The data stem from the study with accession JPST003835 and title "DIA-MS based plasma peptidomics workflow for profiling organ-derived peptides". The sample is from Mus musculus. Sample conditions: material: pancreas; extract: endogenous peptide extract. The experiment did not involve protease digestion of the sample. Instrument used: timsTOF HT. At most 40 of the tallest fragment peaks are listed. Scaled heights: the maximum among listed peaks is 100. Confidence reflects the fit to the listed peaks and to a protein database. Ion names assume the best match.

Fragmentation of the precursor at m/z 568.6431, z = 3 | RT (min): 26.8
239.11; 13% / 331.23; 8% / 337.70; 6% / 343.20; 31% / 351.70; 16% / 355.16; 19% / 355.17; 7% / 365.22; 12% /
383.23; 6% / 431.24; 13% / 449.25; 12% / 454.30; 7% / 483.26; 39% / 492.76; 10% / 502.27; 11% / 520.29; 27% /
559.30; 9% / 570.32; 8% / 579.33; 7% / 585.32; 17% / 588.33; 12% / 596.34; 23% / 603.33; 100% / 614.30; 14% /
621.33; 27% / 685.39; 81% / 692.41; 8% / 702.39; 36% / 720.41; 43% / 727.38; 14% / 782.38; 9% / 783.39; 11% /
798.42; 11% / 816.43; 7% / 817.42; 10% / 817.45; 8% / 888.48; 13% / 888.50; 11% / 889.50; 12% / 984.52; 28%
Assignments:
| m/z | ion |
|---|---|
| 331.23 | y3 +KLA |
| 588.33 | y5 +QE |
| 685.39 | y6 +P |
| 343.20 | y6^2 |
| 816.43 | y7 +M |
| 984.52 | y9 +PA |
| 492.76 | y9^2 |
| 239.11 | b2 +HT |
| 449.25 | b4 +PI |
| 520.29 | b5 +A |
| 621.33 | b6 +T |
| 720.41 | b7 +V |
| 817.45 | b8 +P |
| 888.50 | b9 +A |
| 570.32 | y5-H2O |
| 798.42 | y7-H2O |
| 431.24 | b4-H2O |
| 502.27 | b5-H2O |
| 603.33 | b6-H2O |
| 702.39 | b7-H2O |
| 351.70 | b7-H2O^2 |
| 692.41 | a7 |
| 355.16 | internal-PQE |
| 383.23 | internal-TPIA |
| 483.26 | internal-PQEK |
| 596.34 | internal-PQEKL |
| 889.50 | b9 iso1 |
Candidate peptides:
* HTPIATVPAMPQEKLA: 99%
Formula: C76H126N20O22S | Theoretical neutral mass: 1702.9076 Da | Precursor error: -0.1 ppm | Cleavages seen: 10 of 15 | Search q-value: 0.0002 | Source protein: Ribosome-binding protein 1 (Rrbp1, Q99PL5) | Protein positions: 118-133 | Observed mass: 1702.907 Da | Stretches of unproven order: H1-T2, P3-I4, Q12-E13, K14-A16